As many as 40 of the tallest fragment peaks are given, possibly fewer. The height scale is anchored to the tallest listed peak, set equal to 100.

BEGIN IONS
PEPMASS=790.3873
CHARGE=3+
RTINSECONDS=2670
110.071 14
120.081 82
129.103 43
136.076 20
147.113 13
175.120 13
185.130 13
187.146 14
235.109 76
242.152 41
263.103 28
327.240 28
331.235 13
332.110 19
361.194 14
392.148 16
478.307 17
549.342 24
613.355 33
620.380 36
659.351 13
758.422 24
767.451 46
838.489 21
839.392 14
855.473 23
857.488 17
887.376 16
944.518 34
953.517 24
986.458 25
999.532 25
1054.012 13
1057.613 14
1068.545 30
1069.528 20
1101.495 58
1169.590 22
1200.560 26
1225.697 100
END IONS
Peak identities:
| m/z | ion |
|---|---|
| 147.113 | y1 |
| 331.235 | y3 |
| 478.307 | y4 |
| 549.342 | y5 |
| 620.380 | y6 |
| 767.451 | y7 |
| 838.489 | y8 |
| 953.517 | y9 |
| 1068.545 | y10 |
| 1169.590 | y11 |
| 1054.012 | y20^2 |
| 263.103 | b2 |
| 392.148 | b3 |
| 986.458 | b9 |
| 1101.495 | b10 |
| 1200.560 | b11 |
| 129.103 | y1-H2O |
| 235.109 | a2 |
| 185.130 | int AL |
| 332.110 | int TDD |
| 110.071 | Imm-H |
| 120.081 | Imm-F |
Best candidate: DFEASTHVVDVTDDAFAAFALK - very high, 99%
PTMs: none
Error: +7.5 ppm
Explained intensity: 59%
Bonds covered: 14 of 21
Protein's organism: Nitratidesulfovibrio vulgaris
Order not shown by the fragments: D1-F2, A4-V9, A20-L21

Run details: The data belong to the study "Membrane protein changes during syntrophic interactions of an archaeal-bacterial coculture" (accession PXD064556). Species listed for the study: Nitratidesulfovibrio vulgaris str. Hildenborough and Methanococcus maripaludis S2. Sample conditions: material: whole cells; medium: CCMA medium, anaerobic, 37 °C; time: stationary phase. Peptides were generated by digestion with trypsin. Fragment spectra were generated by HCD and measured on Orbitrap Exploris 480.